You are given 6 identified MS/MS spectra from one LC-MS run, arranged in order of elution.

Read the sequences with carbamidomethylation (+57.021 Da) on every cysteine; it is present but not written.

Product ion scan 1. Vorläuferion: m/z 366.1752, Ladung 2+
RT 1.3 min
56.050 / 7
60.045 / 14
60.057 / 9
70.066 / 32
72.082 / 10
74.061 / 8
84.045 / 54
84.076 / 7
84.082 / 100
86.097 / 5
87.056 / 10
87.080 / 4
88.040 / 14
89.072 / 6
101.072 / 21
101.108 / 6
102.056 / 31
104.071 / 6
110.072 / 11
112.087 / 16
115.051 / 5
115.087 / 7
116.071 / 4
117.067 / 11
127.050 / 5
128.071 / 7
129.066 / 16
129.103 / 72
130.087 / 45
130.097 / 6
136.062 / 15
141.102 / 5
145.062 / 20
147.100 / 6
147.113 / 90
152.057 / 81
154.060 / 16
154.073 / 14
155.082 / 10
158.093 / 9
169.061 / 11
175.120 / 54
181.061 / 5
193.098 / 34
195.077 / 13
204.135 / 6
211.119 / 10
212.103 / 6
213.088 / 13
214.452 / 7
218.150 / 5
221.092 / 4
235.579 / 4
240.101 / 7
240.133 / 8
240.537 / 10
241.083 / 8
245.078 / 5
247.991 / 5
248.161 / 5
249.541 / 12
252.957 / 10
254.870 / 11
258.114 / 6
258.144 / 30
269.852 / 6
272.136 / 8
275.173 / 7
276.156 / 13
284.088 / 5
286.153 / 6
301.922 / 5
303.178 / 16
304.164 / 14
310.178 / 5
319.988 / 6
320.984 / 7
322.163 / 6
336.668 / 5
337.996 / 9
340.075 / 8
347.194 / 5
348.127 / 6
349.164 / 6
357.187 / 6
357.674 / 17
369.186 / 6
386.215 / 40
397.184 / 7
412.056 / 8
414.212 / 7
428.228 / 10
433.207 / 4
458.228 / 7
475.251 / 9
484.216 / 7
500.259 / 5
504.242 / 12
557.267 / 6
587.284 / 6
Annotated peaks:
y1: 175.120
y3: 386.215
y4: 500.259
b2: 145.062
y1-NH3: 158.093
y2-NH3: 272.136
y3-NH3: 369.186
b2-H2O: 127.050
a1: 60.045
a2: 117.067
immonium P: 70.066
immonium N: 87.056
immonium R-NH3: 112.087
Possible sequences:
  SGSNPNR	probable, 90%
Share of listed intensity explained: 17%
Backbone bonds with an ion: 4 of 6
Protein: DNA repair protein XRCC1 (XRCC1, P18887)
Residues: 101-107

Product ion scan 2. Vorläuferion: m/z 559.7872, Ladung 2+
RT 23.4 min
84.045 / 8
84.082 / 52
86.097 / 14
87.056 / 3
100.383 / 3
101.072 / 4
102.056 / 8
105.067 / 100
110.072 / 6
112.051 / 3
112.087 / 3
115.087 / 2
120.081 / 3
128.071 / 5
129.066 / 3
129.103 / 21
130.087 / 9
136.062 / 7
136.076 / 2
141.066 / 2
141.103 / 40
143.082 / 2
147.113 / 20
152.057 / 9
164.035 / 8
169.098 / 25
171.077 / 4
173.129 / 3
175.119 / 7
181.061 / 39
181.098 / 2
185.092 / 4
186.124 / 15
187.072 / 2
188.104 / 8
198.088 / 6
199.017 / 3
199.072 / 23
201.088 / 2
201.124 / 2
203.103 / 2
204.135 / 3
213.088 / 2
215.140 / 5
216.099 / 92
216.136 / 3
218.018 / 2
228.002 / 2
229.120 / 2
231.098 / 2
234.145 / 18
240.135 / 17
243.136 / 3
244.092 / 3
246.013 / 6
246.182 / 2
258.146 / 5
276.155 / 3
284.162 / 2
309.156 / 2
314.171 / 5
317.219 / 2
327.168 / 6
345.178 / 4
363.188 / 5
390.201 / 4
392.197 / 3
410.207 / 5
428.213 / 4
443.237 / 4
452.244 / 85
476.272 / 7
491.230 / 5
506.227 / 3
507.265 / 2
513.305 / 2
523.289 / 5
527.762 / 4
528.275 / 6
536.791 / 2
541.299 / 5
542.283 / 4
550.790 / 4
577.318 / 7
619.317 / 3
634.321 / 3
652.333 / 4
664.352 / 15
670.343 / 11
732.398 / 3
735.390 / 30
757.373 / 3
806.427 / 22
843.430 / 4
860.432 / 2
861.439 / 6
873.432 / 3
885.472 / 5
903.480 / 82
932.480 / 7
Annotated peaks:
y1: 147.113
y2: 234.145
y3: 363.188
y4: 476.272
y5: 577.318
y6: 664.352
y7: 735.390
y8: 806.427
y9: 903.480
y9++: 452.244
b2: 216.099
y1-H2O: 129.103
y1-NH3: 130.087
y2-H2O: 216.136
y3-H2O: 345.178
y9-H2O: 885.472
y9-H2O++: 443.237
y10-H2O++: 507.265
b2-H2O: 198.088
b2-NH3: 199.072
a2: 188.104
prec-H2O++: 550.790
int AA-CO: 115.087
int PA-CO: 141.103
int AA: 143.082
int PA: 169.098
int TL: 215.140
int PAA: 240.135
int LE: 243.136
int PAAS: 327.168
int PAAST: 428.213
int PAASTL: 541.299
immonium E-H2O: 84.045
immonium K-NH3: 84.082
immonium L/I: 86.097
immonium Q: 101.072
immonium E: 102.056
Possible sequences:
  SQPAASTLESK	confident, 99%
Share of listed intensity explained: 64%
Backbone bonds with an ion: 9 of 10
Protein: Proliferation marker protein Ki-67 (MKI67, P46013)
Residues: 3207-3217

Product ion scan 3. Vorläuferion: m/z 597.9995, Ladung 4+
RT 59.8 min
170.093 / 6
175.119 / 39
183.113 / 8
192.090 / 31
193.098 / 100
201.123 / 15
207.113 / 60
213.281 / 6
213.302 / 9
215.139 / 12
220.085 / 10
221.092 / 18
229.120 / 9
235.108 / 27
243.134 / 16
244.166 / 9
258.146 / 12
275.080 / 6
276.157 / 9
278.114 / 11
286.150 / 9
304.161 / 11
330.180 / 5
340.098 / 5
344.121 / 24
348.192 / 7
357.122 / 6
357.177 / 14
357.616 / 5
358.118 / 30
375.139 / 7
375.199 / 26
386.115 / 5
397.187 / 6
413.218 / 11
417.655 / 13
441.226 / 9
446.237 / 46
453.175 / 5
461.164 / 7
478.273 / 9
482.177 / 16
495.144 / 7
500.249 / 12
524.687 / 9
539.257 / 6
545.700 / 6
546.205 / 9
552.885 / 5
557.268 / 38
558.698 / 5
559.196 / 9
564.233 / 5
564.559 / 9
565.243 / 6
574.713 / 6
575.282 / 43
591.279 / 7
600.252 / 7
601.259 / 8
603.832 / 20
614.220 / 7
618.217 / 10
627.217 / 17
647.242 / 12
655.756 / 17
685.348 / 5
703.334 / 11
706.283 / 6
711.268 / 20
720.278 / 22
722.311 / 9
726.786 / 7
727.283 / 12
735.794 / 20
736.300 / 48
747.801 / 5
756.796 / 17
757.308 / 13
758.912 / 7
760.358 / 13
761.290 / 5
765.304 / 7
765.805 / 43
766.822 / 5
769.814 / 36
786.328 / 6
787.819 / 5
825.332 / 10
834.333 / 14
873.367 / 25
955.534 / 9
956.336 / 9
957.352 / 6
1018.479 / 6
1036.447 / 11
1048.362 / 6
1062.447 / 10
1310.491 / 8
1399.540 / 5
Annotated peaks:
y2: 276.157
y3: 413.218
y3++: 207.113
y5: 736.300
y6: 873.367
y9: 1310.491
y9++: 655.756
y10++: 720.278
y11++: 769.814
y12++: 834.333
b2: 235.108
b3: 348.192
b5: 591.279
b6: 722.311
y2-H2O: 258.146
y9-NH3++: 647.242
y10-H2O++: 711.268
y11-NH3++: 761.290
y12-H2O++: 825.332
b3-H2O: 330.180
b9-NH3: 1062.447
int LEN: 357.177
int YHC: 461.164
Possible sequences:
  SFLENMEVECNYHCYHEK	confident, 99%
Share of listed intensity explained: 28%
Backbone bonds with an ion: 11 of 17
Protein: Cytochrome c oxidase assembly factor 7 (COA7, Q96BR5)
Residues: 15-32

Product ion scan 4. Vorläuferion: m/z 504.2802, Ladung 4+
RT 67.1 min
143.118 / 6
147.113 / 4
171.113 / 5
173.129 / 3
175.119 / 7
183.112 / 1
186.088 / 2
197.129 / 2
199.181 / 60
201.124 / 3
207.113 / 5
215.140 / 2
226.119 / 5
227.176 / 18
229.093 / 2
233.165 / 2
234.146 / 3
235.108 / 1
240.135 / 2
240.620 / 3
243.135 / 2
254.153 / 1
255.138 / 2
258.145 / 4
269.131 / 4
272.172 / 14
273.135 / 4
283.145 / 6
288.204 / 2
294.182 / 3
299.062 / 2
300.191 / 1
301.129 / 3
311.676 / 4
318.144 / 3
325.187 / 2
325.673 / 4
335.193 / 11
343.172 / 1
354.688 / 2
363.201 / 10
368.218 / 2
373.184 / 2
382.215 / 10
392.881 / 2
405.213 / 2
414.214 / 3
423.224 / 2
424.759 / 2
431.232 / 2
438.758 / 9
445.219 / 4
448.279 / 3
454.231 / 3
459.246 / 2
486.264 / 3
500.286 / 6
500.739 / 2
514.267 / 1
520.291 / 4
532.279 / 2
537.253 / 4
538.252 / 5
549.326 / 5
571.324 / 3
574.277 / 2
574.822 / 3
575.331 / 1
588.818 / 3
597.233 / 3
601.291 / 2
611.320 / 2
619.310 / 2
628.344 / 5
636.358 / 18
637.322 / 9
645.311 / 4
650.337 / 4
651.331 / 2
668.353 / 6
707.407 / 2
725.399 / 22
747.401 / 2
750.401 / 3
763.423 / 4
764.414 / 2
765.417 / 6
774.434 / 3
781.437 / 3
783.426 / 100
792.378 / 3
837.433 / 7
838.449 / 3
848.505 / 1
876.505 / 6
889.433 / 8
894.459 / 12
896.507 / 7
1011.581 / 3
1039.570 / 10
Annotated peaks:
y1: 175.119
y2: 272.172
y4: 500.286
y5: 628.344
y6: 725.399
y6++: 363.201
b3: 343.172
b4++: 240.620
b5: 537.253
b5++: 269.131
b6: 650.337
b6++: 325.673
b7: 763.423
b7++: 382.215
b8: 876.505
b8++: 438.758
b9: 1039.570
b9++: 520.291
b10++: 588.818
b10+++: 392.881
y5-NH3: 611.320
y6-NH3++: 354.688
b11-H2O++: 636.358
a9: 1011.581
int PQV: 325.187
int IYH: 414.214
int PQVE: 454.231
Possible sequences:
  ARDHGLLIYHIPQVEPR	confident, 99%
Share of listed intensity explained: 29%
Backbone bonds with an ion: 13 of 16
Protein: Small ribosomal subunit protein mS40 (MRPS18B, Q9Y676)
Residues: 157-173
Likely also present: LGSLVDEFK/2 at m/z 504.27, with y1 147.113, b2 171.113, b3 258.145, y2 294.182, y3 423.224, y4 538.252, y5 637.322, y6 750.401, y7 837.433, y8 894.459

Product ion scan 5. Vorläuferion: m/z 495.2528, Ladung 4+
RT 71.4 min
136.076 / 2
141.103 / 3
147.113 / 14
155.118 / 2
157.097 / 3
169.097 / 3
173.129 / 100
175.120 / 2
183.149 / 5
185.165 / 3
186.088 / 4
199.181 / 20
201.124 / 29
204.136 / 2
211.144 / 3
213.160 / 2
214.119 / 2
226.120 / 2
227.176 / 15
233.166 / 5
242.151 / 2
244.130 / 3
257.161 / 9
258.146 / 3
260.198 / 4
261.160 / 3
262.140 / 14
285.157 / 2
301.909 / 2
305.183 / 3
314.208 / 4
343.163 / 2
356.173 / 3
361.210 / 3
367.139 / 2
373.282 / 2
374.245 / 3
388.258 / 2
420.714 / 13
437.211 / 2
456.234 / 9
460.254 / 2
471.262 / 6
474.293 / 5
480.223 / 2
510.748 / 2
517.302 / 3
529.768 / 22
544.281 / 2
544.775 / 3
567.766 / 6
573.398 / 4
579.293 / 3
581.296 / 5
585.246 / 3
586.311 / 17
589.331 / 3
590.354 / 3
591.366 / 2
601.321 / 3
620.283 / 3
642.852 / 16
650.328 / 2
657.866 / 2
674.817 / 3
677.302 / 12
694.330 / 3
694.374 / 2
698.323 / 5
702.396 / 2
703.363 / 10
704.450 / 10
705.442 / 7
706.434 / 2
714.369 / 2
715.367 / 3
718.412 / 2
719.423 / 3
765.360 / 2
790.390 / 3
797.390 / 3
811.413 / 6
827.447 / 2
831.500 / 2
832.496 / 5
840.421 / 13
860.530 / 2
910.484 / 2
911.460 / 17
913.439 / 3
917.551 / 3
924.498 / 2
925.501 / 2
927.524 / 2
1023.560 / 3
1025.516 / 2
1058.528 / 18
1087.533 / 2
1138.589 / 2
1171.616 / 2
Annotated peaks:
y1: 147.113
y3: 388.258
y4: 517.302
b2: 258.146
b7++: 437.211
b8++: 510.748
b9++: 567.766
b11++: 674.817
y2-H2O: 257.161
y7-NH3: 827.447
immonium Y: 136.076
Possible sequences:
  KEDTYVHFNVDIELQK	probable, 90%
Share of listed intensity explained: 8%
Backbone bonds with an ion: 8 of 15
Protein: Axin interactor, dorsalization-associated protein (AIDA, Q96BJ3)
Residues: 213-228

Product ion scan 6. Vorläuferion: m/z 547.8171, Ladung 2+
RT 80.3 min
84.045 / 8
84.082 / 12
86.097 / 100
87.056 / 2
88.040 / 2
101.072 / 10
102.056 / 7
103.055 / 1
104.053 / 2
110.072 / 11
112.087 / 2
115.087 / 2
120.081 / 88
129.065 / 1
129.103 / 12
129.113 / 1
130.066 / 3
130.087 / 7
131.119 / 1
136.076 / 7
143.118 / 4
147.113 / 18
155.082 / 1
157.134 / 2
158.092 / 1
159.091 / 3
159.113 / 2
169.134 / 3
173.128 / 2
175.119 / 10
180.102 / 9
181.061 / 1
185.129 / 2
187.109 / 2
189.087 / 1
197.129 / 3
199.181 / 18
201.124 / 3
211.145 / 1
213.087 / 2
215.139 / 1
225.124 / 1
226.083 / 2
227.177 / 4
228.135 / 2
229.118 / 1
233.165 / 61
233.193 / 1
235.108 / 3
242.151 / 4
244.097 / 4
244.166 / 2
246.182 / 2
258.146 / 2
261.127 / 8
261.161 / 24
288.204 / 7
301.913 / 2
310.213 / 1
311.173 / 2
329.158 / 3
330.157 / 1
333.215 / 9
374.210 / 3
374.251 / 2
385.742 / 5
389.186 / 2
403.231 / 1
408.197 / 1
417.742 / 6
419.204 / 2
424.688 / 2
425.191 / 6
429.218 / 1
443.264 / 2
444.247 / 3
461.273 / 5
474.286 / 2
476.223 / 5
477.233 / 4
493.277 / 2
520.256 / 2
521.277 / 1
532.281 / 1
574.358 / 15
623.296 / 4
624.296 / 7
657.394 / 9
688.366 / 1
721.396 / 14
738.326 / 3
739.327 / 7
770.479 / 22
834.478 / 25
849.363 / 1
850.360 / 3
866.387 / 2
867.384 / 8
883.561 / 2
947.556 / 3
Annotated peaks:
y1: 147.113
y2: 246.182
y3: 333.215
y4: 461.273
y5: 574.358
y6: 721.396
y7: 834.478
y7++: 417.742
y8: 947.556
y8++: 474.286
b2: 261.161
b4: 521.277
y1-H2O: 129.103
y1-NH3: 130.087
y4-H2O: 443.264
y4-NH3: 444.247
y6-CH4SO: 657.394
y7-CH4SO: 770.479
y7-CH4SO++: 385.742
y8-CH4SO: 883.561
a2: 233.165
int SV-CO: 159.113
int SV: 187.109
int LL-CO: 199.181
int LL: 227.177
int LQ: 242.151
int LM(ox): 261.127
int LLM(ox): 374.210
int M(ox)LQ: 389.186
immonium Q-NH3: 84.045
immonium K-NH3: 84.082
immonium L/I: 86.097
immonium Q: 101.072
immonium M: 104.053
immonium F: 120.081
Possible sequences:
  FLLM(ox)LQSVK	confident, 99%
Share of listed intensity explained: 72%
Backbone bonds with an ion: 8 of 8

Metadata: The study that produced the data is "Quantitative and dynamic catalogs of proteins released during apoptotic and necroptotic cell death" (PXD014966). Species sampled: Homo sapiens. Urea denaturation and sonication, DTT reduction, iodoacetamide alkylation, LysC/trypsin overnight digestion, C18 StageTip cleanup; label-free LC-MS/MS on Orbitrap instruments. Recorded for this sample: time: 7 h; method: label-free. Cleavage enzyme: trypsin. Fragmentation was carried out by HCD.